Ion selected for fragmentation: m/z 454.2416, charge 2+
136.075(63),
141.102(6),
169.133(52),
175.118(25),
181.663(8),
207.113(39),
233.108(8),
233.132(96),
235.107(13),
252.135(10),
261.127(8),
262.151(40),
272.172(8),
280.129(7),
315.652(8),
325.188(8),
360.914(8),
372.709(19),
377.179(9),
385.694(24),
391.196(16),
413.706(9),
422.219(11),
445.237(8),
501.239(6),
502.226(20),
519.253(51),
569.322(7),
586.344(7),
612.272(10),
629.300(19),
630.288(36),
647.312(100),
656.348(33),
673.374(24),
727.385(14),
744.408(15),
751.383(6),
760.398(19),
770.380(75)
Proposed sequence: YASSARPR (confidence 99%)
PTMs: none; Calculated monoisotopic mass: 906.4672 Da; Intensity explained: 28%; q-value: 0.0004; Protein match: Possible protease IV SppA (Endopeptidase IV) (Signal peptide peptidase) (sppA, P95072); Residues whose order the peaks leave open: S4-R6
Peak labels:
136.08,Y immonium
175.12,y1
207.11,a2
235.11,b2
272.17,y2
372.71,y7++
445.24,prec-H2O++
586.34,y5
656.35,y6-NH3
673.37,y6
727.39,y7-NH3
744.41,y7

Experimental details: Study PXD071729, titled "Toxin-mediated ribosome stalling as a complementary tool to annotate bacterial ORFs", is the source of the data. Sample species: Mycobacterium tuberculosis H37Rv. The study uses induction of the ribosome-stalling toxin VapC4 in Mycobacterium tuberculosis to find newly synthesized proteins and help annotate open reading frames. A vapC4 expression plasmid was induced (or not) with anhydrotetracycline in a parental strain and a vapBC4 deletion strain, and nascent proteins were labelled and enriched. The proteins were cleaved with trypsin. The instrument used was Orbitrap Eclipse.